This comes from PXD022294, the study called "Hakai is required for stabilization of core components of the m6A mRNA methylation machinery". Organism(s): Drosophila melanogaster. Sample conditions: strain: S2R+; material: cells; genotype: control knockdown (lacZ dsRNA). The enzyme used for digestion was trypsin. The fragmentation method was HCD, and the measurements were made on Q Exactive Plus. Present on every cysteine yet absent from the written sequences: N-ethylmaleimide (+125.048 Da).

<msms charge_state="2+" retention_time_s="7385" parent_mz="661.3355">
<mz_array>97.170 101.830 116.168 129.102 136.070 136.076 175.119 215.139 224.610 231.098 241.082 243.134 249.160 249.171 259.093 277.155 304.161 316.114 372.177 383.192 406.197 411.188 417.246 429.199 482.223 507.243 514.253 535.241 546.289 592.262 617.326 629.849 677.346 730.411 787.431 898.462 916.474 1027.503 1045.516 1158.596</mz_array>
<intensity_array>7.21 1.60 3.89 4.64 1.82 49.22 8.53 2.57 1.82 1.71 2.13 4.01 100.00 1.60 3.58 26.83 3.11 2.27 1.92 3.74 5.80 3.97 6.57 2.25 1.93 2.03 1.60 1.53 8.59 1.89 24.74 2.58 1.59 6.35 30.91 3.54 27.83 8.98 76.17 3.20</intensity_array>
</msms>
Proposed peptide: YIEEGLAEIER (confidence 99%)
Molecular formula: C58H92N14O21
Calculated mass: 1320.6561 Da
Error: +0.2 ppm
Explained intensity: 92%
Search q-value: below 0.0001
Taxon: Drosophila melanogaster
Residues whose order the peaks leave open: none
Fragment ions: 175.119 [y1], 304.161 [y2], 417.246 [y3], 546.289 [y4], 617.326 [y5], 730.411 [y6], 787.431 [y7], 916.474 [y8], 1045.516 [y9], 1158.596 [y10], 277.155 [b2], 406.197 [b3], 535.241 [b4], 592.262 [b5], 898.462 [y8-H2O], 1027.503 [y9-H2O], 514.253 [y9-H2O++], 249.160 [a2], 507.243 [a4], 215.139 [int IE-CO], 231.098 [int EE-CO], 241.082 [int EE-H2O], 243.134 [int IE], 259.093 [int EE], 316.114 [int EEG], 372.177 [int IEE], 429.199 [int IEEG], 136.076 [imm. Y]